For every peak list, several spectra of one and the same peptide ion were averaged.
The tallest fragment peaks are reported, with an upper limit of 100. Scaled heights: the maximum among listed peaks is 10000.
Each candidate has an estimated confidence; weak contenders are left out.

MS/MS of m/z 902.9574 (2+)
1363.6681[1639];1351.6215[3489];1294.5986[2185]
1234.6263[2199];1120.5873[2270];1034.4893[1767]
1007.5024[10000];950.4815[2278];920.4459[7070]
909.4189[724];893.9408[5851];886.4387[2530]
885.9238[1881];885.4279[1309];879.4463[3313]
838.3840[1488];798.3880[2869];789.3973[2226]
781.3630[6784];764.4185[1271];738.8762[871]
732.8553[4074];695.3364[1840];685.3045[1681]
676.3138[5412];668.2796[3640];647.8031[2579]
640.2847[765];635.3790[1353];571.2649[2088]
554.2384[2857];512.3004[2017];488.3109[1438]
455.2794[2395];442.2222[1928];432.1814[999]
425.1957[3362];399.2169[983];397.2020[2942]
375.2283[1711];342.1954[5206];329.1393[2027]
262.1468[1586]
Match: QEAIENLGADEFLISR (confidence 0.99)
Mods: none
Elemental formula: C78H125N21O28
Monoisotopic mass: 1803.9003 Da
Bonds covered: 12 of 15
Order taken from the database: Q1-A3, S15-R16
Identified fragments: 262.1468 is y2 +SR, 375.2283 is y3 +I, 488.3109 is y4 +L, 635.3790 is y5 +F, 764.4185 is y6 +E, 879.4463 is y7 +D, 950.4815 is y8 +A, 1007.5024 is y9 +G, 1120.5873 is y10 +L, 1234.6263 is y11 +N, 1363.6681 is y12 +E, 738.8762 is y13^2+ +I, 329.1393 is b3 +QEA, 442.2222 is b4 +I, 571.2649 is b5 +E, 685.3045 is b6 +N, 798.3880 is b7 +L, 425.1957 is b4-NH3, 554.2384 is b5-NH3, 668.2796 is b6-NH3, 781.3630 is b7-NH3, 838.3840 is b8-NH3, 909.4189 is b9-NH3, 893.9408 is prec-H2O^2+

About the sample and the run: The sample analysed here came from Zea mays. The fragmentation method was CID.